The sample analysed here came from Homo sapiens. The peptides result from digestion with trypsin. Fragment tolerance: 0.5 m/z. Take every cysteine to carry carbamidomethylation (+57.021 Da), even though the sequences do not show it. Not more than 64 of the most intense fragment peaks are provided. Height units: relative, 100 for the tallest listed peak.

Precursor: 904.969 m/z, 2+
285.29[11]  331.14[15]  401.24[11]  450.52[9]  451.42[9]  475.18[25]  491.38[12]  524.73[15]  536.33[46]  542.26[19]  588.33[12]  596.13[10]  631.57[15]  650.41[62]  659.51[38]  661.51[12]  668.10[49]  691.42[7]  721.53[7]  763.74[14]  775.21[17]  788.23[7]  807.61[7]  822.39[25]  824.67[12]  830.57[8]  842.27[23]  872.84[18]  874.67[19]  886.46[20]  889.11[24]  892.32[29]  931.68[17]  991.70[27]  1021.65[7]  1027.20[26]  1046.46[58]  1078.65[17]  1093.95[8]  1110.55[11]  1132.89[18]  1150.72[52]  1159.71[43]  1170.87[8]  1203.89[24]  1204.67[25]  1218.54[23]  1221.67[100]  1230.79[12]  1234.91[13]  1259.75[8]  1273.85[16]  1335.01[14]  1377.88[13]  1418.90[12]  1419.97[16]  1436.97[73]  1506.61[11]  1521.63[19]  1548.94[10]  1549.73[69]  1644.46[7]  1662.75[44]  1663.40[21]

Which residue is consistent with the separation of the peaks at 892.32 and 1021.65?
A residue mass of 129.04, that of glutamate (E), matches the observed gap of 129.33.

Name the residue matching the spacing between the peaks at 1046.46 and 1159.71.
A gap of 113.25 fits leucine or isoleucine (L/I), residue mass 113.08.

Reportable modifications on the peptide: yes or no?
Yes. Modification list: an acetaldehyde adduct on the N-terminus.

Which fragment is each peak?
475.18 b4; 536.33 y4; 588.33 b5; 650.41 y5; 659.51 b6; 668.10 y11++; 788.23 b7; 892.32 y7; 1021.65 y8; 1046.46 b9; 1150.72 y9; 1159.71 b10; 1204.67 y10-NH3; 1221.67 y10; 1273.85 b11; 1549.73 b13; 1662.75 b14

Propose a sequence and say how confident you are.
(+26.02)-VSDFLAEEEINYILK [highly likely, 90%]

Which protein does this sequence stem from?
Protein FAM83B (FAM83B, Q5T0W9), residues 52 to 66.

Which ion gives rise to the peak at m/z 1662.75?
For m/z 1662.75, the assignment is b14: the first 14 residues (VSDFLAEEEINYIL), charge 1+.

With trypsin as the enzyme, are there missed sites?
No site was missed.

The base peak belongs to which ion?
What appears at m/z 1221.67 is y10, namely the last 10 residues (AEEEINYILK), charge 1+.